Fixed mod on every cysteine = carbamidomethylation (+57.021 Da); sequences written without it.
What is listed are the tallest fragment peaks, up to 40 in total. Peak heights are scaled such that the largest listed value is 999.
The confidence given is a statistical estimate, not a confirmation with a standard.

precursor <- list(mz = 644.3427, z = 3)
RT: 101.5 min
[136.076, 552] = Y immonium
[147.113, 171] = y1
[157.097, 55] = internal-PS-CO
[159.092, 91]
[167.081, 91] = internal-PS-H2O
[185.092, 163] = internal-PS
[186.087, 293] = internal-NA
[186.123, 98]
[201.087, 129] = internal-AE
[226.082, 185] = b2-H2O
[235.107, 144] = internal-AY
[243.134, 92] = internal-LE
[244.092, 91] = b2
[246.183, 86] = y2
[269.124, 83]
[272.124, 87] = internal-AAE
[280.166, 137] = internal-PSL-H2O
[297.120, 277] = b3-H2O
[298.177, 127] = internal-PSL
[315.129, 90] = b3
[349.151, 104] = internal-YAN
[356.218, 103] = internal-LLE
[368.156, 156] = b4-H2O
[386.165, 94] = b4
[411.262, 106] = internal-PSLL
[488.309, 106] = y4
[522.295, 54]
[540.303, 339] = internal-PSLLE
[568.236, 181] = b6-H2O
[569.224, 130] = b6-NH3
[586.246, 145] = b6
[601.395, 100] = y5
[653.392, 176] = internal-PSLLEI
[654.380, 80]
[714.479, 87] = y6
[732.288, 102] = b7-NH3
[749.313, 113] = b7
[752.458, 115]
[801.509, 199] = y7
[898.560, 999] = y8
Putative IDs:
#1 ENAAEAYANVPSLLEIVK (prob. 0.99)
Modifications: none | Chemical formula: C86H139N21O29 | Theoretical neutral mass: 1930.0048 Da | Matched intensity: 92% | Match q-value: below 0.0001 | Residues whose order the peaks leave open: E1-N2, E5-A6, A8-V10, E15-I16

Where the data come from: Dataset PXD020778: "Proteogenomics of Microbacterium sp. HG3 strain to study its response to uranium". Origin (species): Microbacterium sp. Proteins were separated by SDS-PAGE, gel bands were excised and digested with trypsin, and peptides were analysed by nanoLC-MS/MS with a 180-min gradient on a Q Exactive HF. Sample details: strain: HG3. The enzyme used for digestion was trypsin. Spectra were acquired on Q Exactive HF.